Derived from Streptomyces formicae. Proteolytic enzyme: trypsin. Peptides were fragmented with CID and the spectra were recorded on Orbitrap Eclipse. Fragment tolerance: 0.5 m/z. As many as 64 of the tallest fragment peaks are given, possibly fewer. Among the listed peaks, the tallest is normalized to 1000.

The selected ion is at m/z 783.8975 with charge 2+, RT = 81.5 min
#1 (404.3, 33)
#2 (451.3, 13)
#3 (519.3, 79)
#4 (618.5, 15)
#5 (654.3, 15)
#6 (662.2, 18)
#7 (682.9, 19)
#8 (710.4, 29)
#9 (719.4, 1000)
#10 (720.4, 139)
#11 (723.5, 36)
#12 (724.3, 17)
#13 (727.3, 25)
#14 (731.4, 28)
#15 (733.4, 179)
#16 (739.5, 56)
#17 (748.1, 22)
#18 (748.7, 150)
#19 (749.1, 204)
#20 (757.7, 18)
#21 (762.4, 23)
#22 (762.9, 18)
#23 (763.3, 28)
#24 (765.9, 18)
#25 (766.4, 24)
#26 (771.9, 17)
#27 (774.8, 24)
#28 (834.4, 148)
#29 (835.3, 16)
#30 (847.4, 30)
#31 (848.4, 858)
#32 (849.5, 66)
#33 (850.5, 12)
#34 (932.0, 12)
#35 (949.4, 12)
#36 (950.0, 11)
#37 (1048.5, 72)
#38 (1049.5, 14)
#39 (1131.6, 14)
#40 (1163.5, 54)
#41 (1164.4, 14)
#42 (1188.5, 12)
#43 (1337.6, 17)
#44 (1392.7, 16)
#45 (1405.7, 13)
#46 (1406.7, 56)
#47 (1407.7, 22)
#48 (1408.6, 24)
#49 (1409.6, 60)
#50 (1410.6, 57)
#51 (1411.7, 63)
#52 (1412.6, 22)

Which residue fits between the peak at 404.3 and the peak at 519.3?
The gap amounts to 115.0; the matching residue is aspartate (D) at residue mass 115.0.

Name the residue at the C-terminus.
Arginine (R)

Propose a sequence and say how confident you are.
[TMTpro]-VDVDDPWGFGR
Reliability: 0.99

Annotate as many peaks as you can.
m/z 404.3: b(1)
m/z 519.3: b(2)
m/z 719.4: y(6)
m/z 720.4: y(6) isotope
m/z 733.4: b(4)
m/z 834.4: y(7)
m/z 835.3: y(7) isotope
m/z 848.4: b(5)
m/z 849.5: b(5) isotope
m/z 1048.5: y(9)
m/z 1049.5: y(9) isotope
m/z 1131.6: b(7)
m/z 1163.5: y(10)
m/z 1164.4: y(10) isotope
m/z 1392.7: b(10)